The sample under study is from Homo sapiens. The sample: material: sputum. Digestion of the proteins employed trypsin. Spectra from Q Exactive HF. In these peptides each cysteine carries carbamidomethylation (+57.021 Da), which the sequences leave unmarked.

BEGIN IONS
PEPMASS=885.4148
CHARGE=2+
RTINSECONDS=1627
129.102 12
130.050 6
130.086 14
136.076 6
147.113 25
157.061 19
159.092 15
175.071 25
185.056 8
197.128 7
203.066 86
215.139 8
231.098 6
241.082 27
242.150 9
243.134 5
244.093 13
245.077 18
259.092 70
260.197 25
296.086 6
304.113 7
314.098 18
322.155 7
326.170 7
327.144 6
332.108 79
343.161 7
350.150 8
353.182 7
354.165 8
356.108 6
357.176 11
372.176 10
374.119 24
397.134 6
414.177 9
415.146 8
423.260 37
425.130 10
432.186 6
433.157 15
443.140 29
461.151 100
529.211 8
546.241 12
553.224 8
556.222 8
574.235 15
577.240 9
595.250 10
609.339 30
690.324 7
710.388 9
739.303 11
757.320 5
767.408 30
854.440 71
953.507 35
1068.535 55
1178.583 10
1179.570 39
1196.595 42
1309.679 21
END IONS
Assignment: SDEEIQDVSGTWYLK
Match probability: 99%
Modifications: none | Calculated monoisotopic mass: 1768.8156 Da | Error: -0.3 ppm | Matched intensity: 88% | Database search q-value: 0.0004 | Neutral mass: 1768.815 Da
Peak assignments: 129.102: y1-H2O | 130.086: y1-NH3 | 136.076: imm(Y) | 147.113: y1 | 159.092: imm(W) | 175.071: a2 | 185.056: b2-H2O | 203.066: b2 | 215.139: int. EI-CO | 231.098: int. EE-CO | 241.082: int. EE-H2O | 242.150: int. IQ | 243.134: int. EI | 244.093: int. QD | 245.077: int. DE | 259.092: int. EE | 260.197: y2 | 304.113: a3 | 314.098: b3-H2O | 322.155: int. WY-CO | 332.108: b3 | 343.161: int. QDV | 350.150: int. WY | 354.165: int. EEI-H2O | 356.108: int. DEE-H2O | 357.176: int. IQD | 372.176: int. EEI | 374.119: int. DEE | 423.260: y3 | 432.186: int. SGTW | 433.157: a4 | 443.140: b4-H2O | 461.151: b4 | 546.241: a5 | 556.222: b5-H2O | 574.235: b5 | 609.339: y4 | 710.388: y5 | 767.408: y6 | 854.440: y7 | 953.507: y8 | 1068.535: y9 | 1178.583: y10-H2O | 1179.570: y10-NH3 | 1196.595: y10 | 1309.679: y11